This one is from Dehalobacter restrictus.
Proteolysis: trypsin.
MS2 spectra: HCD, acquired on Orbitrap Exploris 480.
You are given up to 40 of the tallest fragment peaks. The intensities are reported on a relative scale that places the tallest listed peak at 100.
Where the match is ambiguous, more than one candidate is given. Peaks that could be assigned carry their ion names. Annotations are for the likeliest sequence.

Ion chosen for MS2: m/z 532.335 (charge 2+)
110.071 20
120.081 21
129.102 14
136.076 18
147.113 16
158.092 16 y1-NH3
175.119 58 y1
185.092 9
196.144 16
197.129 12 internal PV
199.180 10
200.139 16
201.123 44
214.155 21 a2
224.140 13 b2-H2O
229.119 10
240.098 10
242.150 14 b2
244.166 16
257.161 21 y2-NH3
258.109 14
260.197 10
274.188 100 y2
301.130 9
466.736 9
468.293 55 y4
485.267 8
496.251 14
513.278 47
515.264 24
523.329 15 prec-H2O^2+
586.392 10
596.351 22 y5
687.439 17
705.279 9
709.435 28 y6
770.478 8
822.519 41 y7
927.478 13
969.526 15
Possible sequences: {"QLLLQPPVR": "99%"}
Monoisotopic mass: 1062.6550 Da
Bond coverage: 6 of 8
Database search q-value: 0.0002
Organism: Dehalobacter restrictus